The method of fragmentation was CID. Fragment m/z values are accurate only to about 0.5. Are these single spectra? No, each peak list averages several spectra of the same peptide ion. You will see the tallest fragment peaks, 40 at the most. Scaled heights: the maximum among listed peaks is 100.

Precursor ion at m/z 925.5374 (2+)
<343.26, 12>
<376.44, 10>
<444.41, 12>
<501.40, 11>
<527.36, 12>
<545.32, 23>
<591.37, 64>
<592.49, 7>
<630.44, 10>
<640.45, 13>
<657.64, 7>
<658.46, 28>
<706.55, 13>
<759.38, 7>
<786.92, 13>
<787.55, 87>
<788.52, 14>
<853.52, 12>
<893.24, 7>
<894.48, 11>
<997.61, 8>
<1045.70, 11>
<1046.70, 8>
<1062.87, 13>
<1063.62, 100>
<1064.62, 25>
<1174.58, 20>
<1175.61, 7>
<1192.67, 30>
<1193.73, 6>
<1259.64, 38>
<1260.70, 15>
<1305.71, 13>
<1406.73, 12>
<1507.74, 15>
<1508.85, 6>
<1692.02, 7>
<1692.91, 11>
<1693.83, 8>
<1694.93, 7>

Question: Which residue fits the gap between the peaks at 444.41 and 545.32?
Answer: The step is 100.91; threonine (T) has residue mass 101.05 and matches it.

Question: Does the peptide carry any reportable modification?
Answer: Yes, it is modified: a TMT 6/10/11-plex tag on the N-terminus and a TMT 6/10/11-plex tag on K12.

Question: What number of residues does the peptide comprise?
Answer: A total of 12 residues.

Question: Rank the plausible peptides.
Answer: (tmt)-LTTIEPLFDTNK(tmt)
Probability correct: 99%

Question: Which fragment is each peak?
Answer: 1063.62 y7; 787.55 b5; 591.37 y3; 1259.64 b9; 1192.67 y8; 658.46 b4; 1064.62 y7 13C; 545.32 b3; 1174.58 y8-18; 1507.74 y11; 1260.70 b9 13C; 788.52 b5 13C; 640.45 b4-18; 706.55 y4; 1305.71 y9; 1406.73 y10; 527.36 b3-18; 444.41 b2; 853.52 y5; 343.26 b1; 630.44 a4; 376.44 y1; 997.61 b7; 759.38 a5; 592.49 y3 13C; 1193.73 y8 13C; 1508.85 y11 13C

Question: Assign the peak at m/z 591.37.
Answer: Peak at m/z 591.37, assigned y3: the last 3 residues (TNK), charge 1+.

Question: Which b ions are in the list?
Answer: b1, b2, b3, b4, b5, b7 and b9.

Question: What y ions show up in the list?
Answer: y1, y3, y4, y5, y7, y8, y9, y10 and y11.